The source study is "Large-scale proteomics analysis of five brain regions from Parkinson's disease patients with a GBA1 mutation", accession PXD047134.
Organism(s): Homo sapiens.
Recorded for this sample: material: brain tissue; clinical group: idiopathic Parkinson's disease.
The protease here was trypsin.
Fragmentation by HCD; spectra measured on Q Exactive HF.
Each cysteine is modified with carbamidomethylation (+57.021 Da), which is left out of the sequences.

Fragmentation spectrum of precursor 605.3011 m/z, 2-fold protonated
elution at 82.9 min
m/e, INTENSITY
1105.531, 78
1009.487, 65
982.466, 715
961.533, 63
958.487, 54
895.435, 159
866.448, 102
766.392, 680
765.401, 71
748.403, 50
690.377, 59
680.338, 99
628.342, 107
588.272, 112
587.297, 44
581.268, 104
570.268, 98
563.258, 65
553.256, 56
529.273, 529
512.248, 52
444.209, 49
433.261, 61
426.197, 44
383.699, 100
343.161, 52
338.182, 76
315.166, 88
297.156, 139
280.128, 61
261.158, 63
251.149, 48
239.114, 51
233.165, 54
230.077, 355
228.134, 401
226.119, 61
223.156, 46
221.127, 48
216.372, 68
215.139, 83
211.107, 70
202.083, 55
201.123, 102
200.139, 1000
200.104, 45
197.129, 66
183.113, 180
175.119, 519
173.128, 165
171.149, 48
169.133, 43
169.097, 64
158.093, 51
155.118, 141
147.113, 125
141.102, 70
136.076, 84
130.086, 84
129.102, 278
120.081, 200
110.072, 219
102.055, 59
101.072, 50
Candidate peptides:
1) NLSEPVMTYR | 0.99
Chemical formula: C52H84N14O17S; Precursor error: +1.4 ppm; Explained intensity: 54%; Bond coverage: 6 of 9; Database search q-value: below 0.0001; Source protein: Oligophrenin-1 (OPHN1, O60890); Location: 455-464; Measured neutral mass: 1208.588 Da
Explained peaks: 200.139 -> a2 | 982.466 -> y8 | 766.392 -> y6 | 175.119 -> y1 | 228.134 -> b2 | 183.113 -> internal LS-H2O | 173.128 -> internal LS-CO | 895.435 -> y7 | 297.156 -> b3-H2O | 201.123 -> internal LS | 383.699 -> y6 2+ | 570.268 -> y4 | 315.166 -> b3 | 136.076 -> Y immonium | 338.182 -> y2 | 211.107 -> b2-NH3 | 197.129 -> internal PV | 102.055 -> E immonium | 158.093 -> y1-NH3 | 444.209 -> b4 | 426.197 -> b4-H2O | 169.133 -> internal PV-CO